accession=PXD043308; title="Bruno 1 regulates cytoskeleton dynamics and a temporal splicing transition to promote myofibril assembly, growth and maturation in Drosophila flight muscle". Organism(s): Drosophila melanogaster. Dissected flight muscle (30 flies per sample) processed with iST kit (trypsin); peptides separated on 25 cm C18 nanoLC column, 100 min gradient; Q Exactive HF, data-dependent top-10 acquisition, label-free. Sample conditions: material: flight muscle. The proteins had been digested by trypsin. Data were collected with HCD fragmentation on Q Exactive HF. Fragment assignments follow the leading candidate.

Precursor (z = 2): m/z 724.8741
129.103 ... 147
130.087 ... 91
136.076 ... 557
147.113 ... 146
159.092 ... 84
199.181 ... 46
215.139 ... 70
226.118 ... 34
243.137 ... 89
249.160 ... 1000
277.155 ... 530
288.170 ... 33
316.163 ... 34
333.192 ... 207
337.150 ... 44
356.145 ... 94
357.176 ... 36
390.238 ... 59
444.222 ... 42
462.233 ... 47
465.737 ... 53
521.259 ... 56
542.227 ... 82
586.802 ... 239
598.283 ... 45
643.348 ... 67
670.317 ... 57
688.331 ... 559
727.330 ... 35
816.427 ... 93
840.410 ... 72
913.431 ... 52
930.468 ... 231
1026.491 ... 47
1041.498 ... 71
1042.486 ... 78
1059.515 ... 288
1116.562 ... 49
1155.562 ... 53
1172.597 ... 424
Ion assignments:
y1: 147.113
y2: 333.192
y3: 462.233
y5: 688.331
y6: 816.427
y7: 930.468
y7++: 465.737
y8: 1059.515
y9: 1172.597
y9++: 586.802
y10++: 643.348
b2: 277.155
b3: 390.238
b9: 1116.562
y1-H2O: 129.103
y1-NH3: 130.087
y2-NH3: 316.163
y3-H2O: 444.222
y5-H2O: 670.317
y8-H2O: 1041.498
y8-NH3: 1042.486
y8-H2O++: 521.259
y9-NH3: 1155.562
a2: 249.160
internal-IE-CO: 215.139
internal-IE: 243.137
internal-PEE: 356.145
internal-IEN: 357.176
internal-PEEW: 542.227
Imm-Y: 136.076
Imm-W: 159.092
Possible sequences: {"YIIENKPEEWK": "99%"}
Chemical formula: C68H101N15O20
From protein: Ejaculatory bulb-specific protein 3 (EbpIII, Q9W1C9)
Protein positions: 89-99
Species: Drosophila melanogaster
Neutral mass: 1447.734 Da